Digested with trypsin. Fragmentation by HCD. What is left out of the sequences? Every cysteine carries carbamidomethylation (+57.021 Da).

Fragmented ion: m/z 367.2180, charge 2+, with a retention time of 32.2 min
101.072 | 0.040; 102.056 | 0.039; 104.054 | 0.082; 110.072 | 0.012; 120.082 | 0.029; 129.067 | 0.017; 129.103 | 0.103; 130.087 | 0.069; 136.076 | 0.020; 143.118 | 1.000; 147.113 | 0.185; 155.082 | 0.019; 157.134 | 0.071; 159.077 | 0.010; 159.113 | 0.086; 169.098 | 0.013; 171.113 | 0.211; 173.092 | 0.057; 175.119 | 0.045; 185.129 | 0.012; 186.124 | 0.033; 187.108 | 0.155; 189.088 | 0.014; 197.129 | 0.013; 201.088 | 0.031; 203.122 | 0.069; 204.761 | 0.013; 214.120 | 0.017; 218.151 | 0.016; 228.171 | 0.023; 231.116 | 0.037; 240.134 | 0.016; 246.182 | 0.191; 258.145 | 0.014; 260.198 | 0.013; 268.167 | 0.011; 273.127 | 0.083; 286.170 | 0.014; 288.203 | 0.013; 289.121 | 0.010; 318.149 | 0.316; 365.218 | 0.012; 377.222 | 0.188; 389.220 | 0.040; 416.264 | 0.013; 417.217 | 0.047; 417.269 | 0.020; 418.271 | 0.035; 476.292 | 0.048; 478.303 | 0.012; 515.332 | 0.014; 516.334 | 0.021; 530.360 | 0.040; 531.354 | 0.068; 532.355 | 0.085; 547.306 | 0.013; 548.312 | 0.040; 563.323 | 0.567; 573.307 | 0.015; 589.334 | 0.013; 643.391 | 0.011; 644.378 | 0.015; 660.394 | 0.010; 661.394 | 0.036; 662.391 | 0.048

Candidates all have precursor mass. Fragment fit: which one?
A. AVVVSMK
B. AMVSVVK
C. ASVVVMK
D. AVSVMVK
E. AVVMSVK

D (AVSVMVK).

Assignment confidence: firm
Peak identities: immonium M (104.054) | y1-18 (129.103) | y1-17 (130.087) | a2 (143.118) | y1 (147.113) | internal VS-28 (159.113) | internal VS-18 (169.098) | b2 (171.113) | internal VS (187.108) | internal VM-28 (203.122) | y2-18 (228.171) | internal VM (231.116) | b3-18 (240.134) | y2 (246.182) | b3 (258.145) | internal SVM (318.149) | y3 (377.222) | internal VSVM (417.217) | y4 (476.292) | y5 (563.323) | y6-18 (644.378) | y6 (662.391)